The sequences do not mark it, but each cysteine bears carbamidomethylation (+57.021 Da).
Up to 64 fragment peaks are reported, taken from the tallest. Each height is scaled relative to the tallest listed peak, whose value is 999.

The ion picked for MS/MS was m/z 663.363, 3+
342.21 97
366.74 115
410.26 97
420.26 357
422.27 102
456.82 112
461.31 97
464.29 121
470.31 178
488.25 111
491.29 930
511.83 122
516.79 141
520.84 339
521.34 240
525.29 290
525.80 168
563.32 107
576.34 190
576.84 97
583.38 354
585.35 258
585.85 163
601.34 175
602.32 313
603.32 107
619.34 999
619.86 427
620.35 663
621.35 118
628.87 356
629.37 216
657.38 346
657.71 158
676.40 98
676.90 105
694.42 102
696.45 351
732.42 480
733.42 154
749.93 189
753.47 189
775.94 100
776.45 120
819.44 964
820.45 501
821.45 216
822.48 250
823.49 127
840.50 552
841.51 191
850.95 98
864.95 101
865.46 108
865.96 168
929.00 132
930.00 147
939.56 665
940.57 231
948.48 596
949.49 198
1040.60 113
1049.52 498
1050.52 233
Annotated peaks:
| m/z | ion |
|---|---|
| 420.26 | y3 +CKL |
| 491.29 | y4 +A |
| 619.34 | y5 +Q |
| 732.42 | y6 +I |
| 366.74 | y6++ |
| 819.44 | y7 +S |
| 410.26 | y7++ |
| 948.48 | y8 +E |
| 1049.52 | y9 +T |
| 525.29 | y9++ |
| 583.38 | b5 |
| 696.45 | b6 +I |
| 753.47 | b7 +G |
| 840.50 | b8 +S |
| 939.56 | b9 +V |
| 470.31 | b9++ |
| 1040.60 | b10 +T |
| 520.84 | b10++ |
| 585.35 | b11++ +E |
| 628.87 | b12++ +S |
| 601.34 | y5-H2O |
| 822.48 | b8-H2O |
| 461.31 | b9-H2O++ |
| 511.83 | b10-H2O++ |
| 576.34 | b11-H2O++ |
| 676.40 | b13-H2O++ |
| 864.95 | b16++ or y16-H2O++ |
| 929.00 | b17++ or y17-H2O++ |
| 657.38 | prec-H2O+++ |
| 733.42 | y6 iso1 |
| 820.45 | y7 iso1 |
| 841.51 | b8 iso1 |
| 940.57 | b9 iso1 |
| 949.49 | y8 iso1 |
| 1050.52 | y9 iso1 |
Candidate: LKVNQIGSVTESIQACKL (uncertain, 50%); LKVNQIGSVTESLQACKL (uncertain, 50%)
Mass alone cannot separate the I and L versions.
Neutral mass: 1987.067 Da

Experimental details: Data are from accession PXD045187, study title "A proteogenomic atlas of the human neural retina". The sample is from Homo sapiens. The sample: material: neural retina; clinical group: healthy (no visual impairment). Protease for the digest: chymotrypsin. The spectra were recorded on timsTOF Pro 2. Fragment masses are of low resolution, good to about 0.5 m/z.